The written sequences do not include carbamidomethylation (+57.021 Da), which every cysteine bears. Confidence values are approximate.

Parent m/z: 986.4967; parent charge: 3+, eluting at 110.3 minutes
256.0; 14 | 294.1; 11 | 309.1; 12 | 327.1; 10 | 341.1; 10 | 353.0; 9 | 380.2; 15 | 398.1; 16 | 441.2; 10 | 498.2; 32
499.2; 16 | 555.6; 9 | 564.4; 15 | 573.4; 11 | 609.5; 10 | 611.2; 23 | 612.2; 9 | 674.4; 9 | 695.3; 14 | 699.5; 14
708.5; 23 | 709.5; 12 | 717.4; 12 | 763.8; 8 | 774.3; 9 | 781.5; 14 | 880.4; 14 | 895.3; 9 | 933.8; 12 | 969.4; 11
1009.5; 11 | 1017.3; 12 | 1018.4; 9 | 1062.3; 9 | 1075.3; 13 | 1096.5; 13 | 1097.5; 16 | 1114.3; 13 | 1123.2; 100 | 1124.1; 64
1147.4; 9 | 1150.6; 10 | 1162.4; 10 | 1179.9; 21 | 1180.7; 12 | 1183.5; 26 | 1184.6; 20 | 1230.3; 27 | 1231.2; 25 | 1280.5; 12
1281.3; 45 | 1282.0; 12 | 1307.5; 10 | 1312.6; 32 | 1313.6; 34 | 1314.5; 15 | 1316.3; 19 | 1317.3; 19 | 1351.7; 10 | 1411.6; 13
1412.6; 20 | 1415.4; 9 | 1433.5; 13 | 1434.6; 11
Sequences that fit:
1. TGPAATTLPDGAAAESLVESSEVAVIGFFK with a sodium ion in place of a proton (+21.982 Da); the site is not settled (very likely)
From protein: Protein disulfide-isomerase (P4HB, P07237); Residues: 133-162; Organism: Homo sapiens
Matched peaks:
256.0; 14 "b3" | 294.1; 11 "y2" | 309.1; 12 "unknown" | 327.1; 10 "b4" | 341.1; 10 "unknown" | 353.0; 9 "unknown" | 380.2; 15 "b5-H2O" | 398.1; 16 "b5" | 441.2; 10 "y3" | 498.2; 32 "y4"
499.2; 16 "unknown" | 555.6; 9 "unknown" | 564.4; 15 "unknown" | 573.4; 11 "unknown" | 609.5; 10 "unknown" | 611.2; 23 "y5" | 612.2; 9 "y5 13C" | 674.4; 9 "unknown" | 695.3; 14 "b8-H2O" | 699.5; 14 "unknown"
708.5; 23 "unknown" | 709.5; 12 "unknown" | 717.4; 12 "y13^2+" | 763.8; 8 "unknown" | 774.3; 9 "unknown" | 781.5; 14 "y7" | 880.4; 14 "y8" | 895.3; 9 "unknown" | 933.8; 12 "unknown" | 969.4; 11 "unknown"
1009.5; 11 "y9" | 1017.3; 12 "unknown" | 1018.4; 9 "unknown" | 1062.3; 9 "unknown" | 1075.3; 13 "unknown" | 1096.5; 13 "y10" | 1097.5; 16 "unknown" | 1114.3; 13 "unknown" | 1123.2; 100 "y22^2+" | 1124.1; 64 "unknown"
1147.4; 9 "unknown" | 1150.6; 10 "unknown" | 1162.4; 10 "unknown" | 1179.9; 21 "y23^2+" | 1180.7; 12 "unknown" | 1183.5; 26 "y11" | 1184.6; 20 "y11 13C" | 1230.3; 27 "y24^2+ or b26^2+" | 1231.2; 25 "unknown" | 1280.5; 12 "y25^2+"
1281.3; 45 "unknown" | 1282.0; 12 "unknown" | 1307.5; 10 "unknown" | 1312.6; 32 "unknown" | 1313.6; 34 "unknown" | 1314.5; 15 "unknown" | 1316.3; 19 "y26^2+" | 1317.3; 19 "unknown" | 1351.7; 10 "y27^2+" | 1411.6; 13 "b16"
1412.6; 20 "unknown" | 1415.4; 9 "unknown" | 1433.5; 13 "y13" | 1434.6; 11 "y13 13C"

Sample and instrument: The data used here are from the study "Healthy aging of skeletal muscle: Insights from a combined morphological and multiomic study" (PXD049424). Origin (species): Homo sapiens. Recorded for this sample: material: skeletal muscle biopsy; clinical group: healthy (no neuromuscular disorder); extract: whole tissue protein lysate, tryptic digest. The digest was prepared with trypsin. Mass spectrometer: Orbitrap Fusion Lumos. Fragmentation method: HCD. Expect fragment mass errors of up to 0.5 m/z.